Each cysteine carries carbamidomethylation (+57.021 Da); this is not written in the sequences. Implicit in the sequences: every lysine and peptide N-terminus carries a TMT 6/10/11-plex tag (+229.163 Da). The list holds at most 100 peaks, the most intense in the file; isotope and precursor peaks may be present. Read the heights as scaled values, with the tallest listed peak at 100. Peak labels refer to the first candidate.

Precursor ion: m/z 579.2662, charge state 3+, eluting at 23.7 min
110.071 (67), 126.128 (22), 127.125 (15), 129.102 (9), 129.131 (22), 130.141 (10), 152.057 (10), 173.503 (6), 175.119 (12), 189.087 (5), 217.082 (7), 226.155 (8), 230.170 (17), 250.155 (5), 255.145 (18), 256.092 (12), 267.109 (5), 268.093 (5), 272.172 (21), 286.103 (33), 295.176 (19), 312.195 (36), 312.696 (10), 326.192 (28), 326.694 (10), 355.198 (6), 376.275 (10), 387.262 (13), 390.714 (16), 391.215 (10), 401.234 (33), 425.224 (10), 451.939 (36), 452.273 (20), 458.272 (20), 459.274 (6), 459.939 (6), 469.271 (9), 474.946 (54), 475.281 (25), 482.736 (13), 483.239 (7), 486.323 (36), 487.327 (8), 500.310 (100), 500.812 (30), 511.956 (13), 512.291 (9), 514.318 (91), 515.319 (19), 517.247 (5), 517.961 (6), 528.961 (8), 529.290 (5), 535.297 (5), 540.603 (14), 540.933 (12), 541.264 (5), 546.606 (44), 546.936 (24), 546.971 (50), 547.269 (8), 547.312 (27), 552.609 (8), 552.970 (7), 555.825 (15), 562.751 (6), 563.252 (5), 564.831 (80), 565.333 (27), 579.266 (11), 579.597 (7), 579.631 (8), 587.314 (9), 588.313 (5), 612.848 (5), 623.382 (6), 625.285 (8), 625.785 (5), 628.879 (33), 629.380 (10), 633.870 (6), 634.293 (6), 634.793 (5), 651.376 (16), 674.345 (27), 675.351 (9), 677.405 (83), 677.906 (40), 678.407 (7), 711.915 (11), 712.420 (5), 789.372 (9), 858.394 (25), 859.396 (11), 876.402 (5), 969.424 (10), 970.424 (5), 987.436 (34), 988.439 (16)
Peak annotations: 175.119 is y1 | 272.172 is y2 | 458.272 is y4 | 587.314 is y5 | 674.345 is y6 | 789.372 is y7 | 401.234 is b2 | 514.318 is b3 | 651.376 is b4 | 326.192 is b4(2+) | 390.714 is b5(2+) | 255.145 is y2-NH3 | 858.394 is y8-H3PO4 | 987.436 is y9-H3PO4 | 562.751 is y10-H3PO4(2+) | 425.224 is b6-H3PO4(2+) | 482.736 is b7-H3PO4(2+) | 634.293 is b10-H3PO4(2+) | 486.323 is a3 | 623.382 is a4 | 546.606 is prec-H3PO4(3+) | 579.266 is prec(3+) | 110.071 is imm. H | 230.170 is tag ion | 126.128 is reporter ion | 127.125 is reporter ion | 129.131 is reporter ion | 130.141 is reporter ion | 326.694 is b4(2+) iso1 | 391.215 is b5(2+) iso1 | 459.274 is y4 iso1 | 483.239 is b7-H3PO4(2+) iso1 | 487.327 is a3 iso1 | 515.319 is b3 iso1 | 546.936 is prec-H3PO4(3+) iso1 | 547.269 is prec-H3PO4(3+) iso2 | 563.252 is y10-H3PO4(2+) iso1 | 579.597 is prec(3+) iso1 | 588.313 is y5 iso1 | 634.793 is b10-H3PO4(2+) iso1 | 675.351 is y6 iso1 | 859.396 is y8-H3PO4 iso1 | 988.439 is y9-H3PO4 iso1
Peptide matches:
  GNLHES(+79.97)DSESVPR, probability 0.99
Mods: phosphorylation on S6 | Monoisotopic mass: 1734.7777 Da | Precursor mass error: -0.5 ppm | Backbone bonds with an ion: 10 of 12 | Protein: Kinectin (KTN1, Q86UP2) | Residues: 70-82 | Species: Homo sapiens | Residues whose order the peaks leave open: G1-N2, S10-V11

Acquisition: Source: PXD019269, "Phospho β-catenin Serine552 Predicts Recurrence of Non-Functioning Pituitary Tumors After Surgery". The sample comes from Homo sapiens. Phosphoproteomic comparison of non-functioning pituitary neuroendocrine tumours grouped as non-invasive/non-recurrent, invasive and recurrent, aiming to find phosphorylation markers of recurrence after surgery. Tumour lysates were pooled per subgroup, TMT 4-plex labelled, combined, fractionated into 12 fractions and each fraction run in duplicate. SDS lysis of frozen tumour tissue, pooling per subgroup, trypsin digestion, TMT 4-plex labelling, basic pH RP fractionation into 12 fractions, TiO2 phosphopeptide enrichment; nanoLC-MS/MS on Orbitrap Fusion/Velos, HCD, data-dependent. Proteolytic enzyme: trypsin. Fragmentation: HCD.